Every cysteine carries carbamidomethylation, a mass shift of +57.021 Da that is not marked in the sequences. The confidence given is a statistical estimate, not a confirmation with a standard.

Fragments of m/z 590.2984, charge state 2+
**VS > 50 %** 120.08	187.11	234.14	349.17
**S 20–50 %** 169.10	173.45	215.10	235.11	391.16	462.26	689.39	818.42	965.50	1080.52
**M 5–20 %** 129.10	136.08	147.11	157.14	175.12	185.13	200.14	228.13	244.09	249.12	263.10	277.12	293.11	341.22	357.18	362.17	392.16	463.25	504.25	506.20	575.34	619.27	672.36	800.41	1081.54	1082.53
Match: VDFENLIDSK [0.99]
Modified residues: none
Molecular formula: C52H82N12O19
Precursor error: +0.3 ppm
Bonds covered: 9 of 9
Stretches of unproven order: none
Annotated peaks: y1 +K 147.11, y2 +S 234.14, y3 +D 349.17, y4 +I 462.26, y5 +L 575.34, y6 +N 689.39, y7 +E 818.42, y8 +F 965.50, y9 +D 1080.52, b2 +VD 215.10, b3 +F 362.17, y1-H2O 129.10, y6-NH3 672.36, y7-H2O 800.41, a2 187.11, internal-NL-CO 200.14, internal-NL 228.13, internal-DF-CO 235.11, internal-EN 244.09, internal-FE-CO 249.12, internal-DF 263.10, internal-FE 277.12, internal-NLI 341.22, internal-ENL 357.18, internal-FEN 391.16, internal-FENL 504.25, imm. F 120.08

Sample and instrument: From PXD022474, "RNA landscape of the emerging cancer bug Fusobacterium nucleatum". Biological source: Fusobacterium nucleatum subsp. nucleatum ATCC 23726. Conditions of this sample: strain: ATCC 23726. Proteolytic enzyme: trypsin. The mass spectrometer used was Orbitrap Fusion, with HCD as the fragmentation method.